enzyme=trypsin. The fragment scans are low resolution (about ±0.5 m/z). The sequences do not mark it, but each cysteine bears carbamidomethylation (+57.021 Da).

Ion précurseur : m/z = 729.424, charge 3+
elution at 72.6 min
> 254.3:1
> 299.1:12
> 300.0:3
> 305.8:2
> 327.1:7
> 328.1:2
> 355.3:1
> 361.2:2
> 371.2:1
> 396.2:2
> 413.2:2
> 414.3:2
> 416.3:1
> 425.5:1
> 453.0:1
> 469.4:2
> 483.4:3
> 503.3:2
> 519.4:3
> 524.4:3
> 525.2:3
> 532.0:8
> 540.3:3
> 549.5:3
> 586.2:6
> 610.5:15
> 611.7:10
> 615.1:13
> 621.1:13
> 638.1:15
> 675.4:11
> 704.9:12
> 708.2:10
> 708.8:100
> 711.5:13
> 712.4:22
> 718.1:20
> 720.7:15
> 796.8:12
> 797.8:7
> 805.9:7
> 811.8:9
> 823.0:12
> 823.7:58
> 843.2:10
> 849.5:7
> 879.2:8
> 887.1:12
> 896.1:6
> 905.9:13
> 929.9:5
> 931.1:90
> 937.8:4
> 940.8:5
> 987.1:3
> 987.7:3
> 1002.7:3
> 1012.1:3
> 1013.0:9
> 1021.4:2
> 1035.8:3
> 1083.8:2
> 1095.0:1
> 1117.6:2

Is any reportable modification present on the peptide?
No, nothing to report.

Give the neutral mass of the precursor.
The calculation (m/z − 1.00728) × 3 returns 2185.250 Da.

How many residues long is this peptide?
18 residues in total.

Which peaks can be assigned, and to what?
ion	m/z
y5	610.5
y5^2	305.8
y12^2	718.1
y14^2	823.0
y15^2	887.1
y17^2	1012.1
y17^3	675.4
b2	327.1
y12-H2O^2	708.8
b3-H2O	396.2
b4-NH3	525.2
a2	299.1
b5-H2O or y16^3	621.1

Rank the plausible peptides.
YYSQPILVKEIIEPPKIR, probability 0.99

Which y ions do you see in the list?
y5, y12, y14, y15 and y17.

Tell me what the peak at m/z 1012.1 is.
What appears at m/z 1012.1 is y17^2, namely the last 17 residues (YSQPILVKEIIEPPKIR), charge 2+.

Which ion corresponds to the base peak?
That's y12-H2O^2 at m/z 708.8, in other words the last 12 residues (LVKEIIEPPKIR), charge 2+ after loss of water.

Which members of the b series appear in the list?
b2.